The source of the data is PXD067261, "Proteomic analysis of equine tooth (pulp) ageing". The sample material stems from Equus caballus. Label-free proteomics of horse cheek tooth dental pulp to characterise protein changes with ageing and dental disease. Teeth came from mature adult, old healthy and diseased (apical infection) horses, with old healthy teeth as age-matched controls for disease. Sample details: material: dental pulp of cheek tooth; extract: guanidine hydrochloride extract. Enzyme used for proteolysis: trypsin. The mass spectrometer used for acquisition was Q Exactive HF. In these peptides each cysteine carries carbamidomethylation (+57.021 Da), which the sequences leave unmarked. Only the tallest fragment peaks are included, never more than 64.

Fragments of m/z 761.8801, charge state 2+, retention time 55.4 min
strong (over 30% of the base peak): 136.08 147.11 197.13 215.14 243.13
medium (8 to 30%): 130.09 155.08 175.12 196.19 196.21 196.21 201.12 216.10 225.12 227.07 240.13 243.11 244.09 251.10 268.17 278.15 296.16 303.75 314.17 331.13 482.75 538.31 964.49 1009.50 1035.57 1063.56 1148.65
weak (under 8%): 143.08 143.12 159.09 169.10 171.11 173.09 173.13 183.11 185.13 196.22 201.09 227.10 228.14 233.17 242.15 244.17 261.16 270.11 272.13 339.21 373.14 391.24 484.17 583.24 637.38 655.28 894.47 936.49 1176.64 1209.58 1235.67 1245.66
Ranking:
- ELAAEDEQVFLMK (prob. 0.99)
Mods: none
Elemental formula: C67H107N15O23S
Theoretical neutral mass: 1521.7385 Da
Error: +4.7 ppm
Share of listed intensity explained: 36%
Backbone bonds with an ion: 9 of 12
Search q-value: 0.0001
Species: Equus caballus
Ions assigned: y1 (147.11), y2 (278.15), y3 (391.24), y4 (538.31), y5 (637.38), y7 (894.47), y8 (1009.50), y10 (1209.58), b2 (243.13), b3 (314.17), y1-NH3 (130.09), b2-H2O (225.12), b3-H2O (296.16), a2 (215.14), internal AAE (272.13), internal DEQ (373.14)